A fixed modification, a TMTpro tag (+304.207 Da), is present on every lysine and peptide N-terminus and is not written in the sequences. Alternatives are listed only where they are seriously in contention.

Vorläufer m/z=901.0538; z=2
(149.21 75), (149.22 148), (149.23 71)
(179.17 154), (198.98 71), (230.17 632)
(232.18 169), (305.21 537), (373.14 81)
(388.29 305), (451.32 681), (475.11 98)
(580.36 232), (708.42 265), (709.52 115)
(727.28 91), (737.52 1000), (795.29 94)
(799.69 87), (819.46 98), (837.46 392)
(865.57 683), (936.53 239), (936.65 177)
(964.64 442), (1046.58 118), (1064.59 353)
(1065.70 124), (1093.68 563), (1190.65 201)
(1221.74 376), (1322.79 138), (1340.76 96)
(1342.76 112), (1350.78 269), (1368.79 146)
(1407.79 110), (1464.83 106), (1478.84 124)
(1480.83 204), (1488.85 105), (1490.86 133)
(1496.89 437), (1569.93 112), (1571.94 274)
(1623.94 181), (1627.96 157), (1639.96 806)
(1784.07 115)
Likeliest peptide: KQVEQEK
Estimated confidence: very high
Monoisotopic mass: 1800.0927 Da
Intensity explained: 54%
Cleavages seen: 6 of 6
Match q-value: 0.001
Precursor neutral mass: 1800.093 Da
Residues whose order the peaks leave open: none
Marked peaks: 737.52 [b1]; 865.57 [b2]; 451.32 [y1]; 1093.68 [b4]; 305.21 [whole tag]; 964.64 [b3]; 837.46 [y4]; 1221.74 [b5]; 1064.59 [y6]; 1350.78 [b6]; 708.42 [y3]; 936.53 [y5]; 580.36 [y2]; 936.65 [a3]; 1322.79 [a6]; 1046.58 [y6-H2O]; 709.52 [a1]; 819.46 [y4-H2O]

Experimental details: Source species: Mus musculus. The sample: strain: C57BL/6J; genotype: wild type; mixed in run: ages 6, 15, 24 and 30 months. Protein digestion was performed with trypsin. Measured on Orbitrap Fusion Lumos.